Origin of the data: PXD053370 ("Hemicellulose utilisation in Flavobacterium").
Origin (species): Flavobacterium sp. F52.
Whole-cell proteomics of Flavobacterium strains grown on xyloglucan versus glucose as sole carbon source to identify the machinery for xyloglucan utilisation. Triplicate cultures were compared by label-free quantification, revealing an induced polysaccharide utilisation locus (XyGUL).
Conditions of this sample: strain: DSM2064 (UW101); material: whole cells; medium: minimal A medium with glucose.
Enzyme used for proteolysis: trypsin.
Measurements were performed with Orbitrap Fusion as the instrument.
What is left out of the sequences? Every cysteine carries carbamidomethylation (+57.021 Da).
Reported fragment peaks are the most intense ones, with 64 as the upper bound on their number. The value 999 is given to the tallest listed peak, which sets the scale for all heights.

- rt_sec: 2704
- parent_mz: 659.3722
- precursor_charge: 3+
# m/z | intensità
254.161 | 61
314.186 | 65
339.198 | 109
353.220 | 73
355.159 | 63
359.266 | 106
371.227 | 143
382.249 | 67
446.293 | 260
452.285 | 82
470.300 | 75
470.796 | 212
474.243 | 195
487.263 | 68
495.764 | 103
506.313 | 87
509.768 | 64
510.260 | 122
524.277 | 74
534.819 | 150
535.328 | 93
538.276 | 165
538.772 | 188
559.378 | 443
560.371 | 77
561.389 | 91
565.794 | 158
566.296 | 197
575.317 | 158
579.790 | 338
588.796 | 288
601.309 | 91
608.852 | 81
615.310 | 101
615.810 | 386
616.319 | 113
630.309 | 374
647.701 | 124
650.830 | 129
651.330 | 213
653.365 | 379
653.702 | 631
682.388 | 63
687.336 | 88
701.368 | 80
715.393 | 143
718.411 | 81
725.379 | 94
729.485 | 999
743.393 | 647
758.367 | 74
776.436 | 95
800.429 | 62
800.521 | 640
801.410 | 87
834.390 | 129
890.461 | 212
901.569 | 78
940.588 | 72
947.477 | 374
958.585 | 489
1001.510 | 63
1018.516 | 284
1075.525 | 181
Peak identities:
ion	m/z
y3 +VIK	359.266
y4 +S	446.293
y5 +I	559.378
y7 +AV	729.485
y8 +A	800.521
y9 +T	901.569
y10 +G	958.585
b6	630.309
b7 +I	743.393
b8 +F	890.461
b9 +G	947.477
b9++	474.243
b10 +A	1018.516
b10++	509.768
b11 +G	1075.525
b11++	538.276
b12++ +T	588.796
y10-H2O	940.588
y10-H2O++	470.796
y11-H2O++	506.313
y12-H2O++	534.819
y13-NH3++	608.852
b4-H2O	355.159
b7-H2O	725.379
b12-H2O++	579.790
b13-H2O++	615.310
b13-NH3++	615.810
b14-H2O++	650.830
b14-NH3++	651.330
b17-H2O++	800.429
a7	715.393
p-H2O+++	653.365
p-NH3+++	653.702
internal LKE	371.227
Sequence: N[Deamidated]GSLKEIFGAGTAAVISVIK, 95%
Calculated mass: 1975.0990 Da
Precursor mass error: -2.1 ppm
Bonds covered: 11 of 19
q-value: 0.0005
Observed mass: 1975.095 Da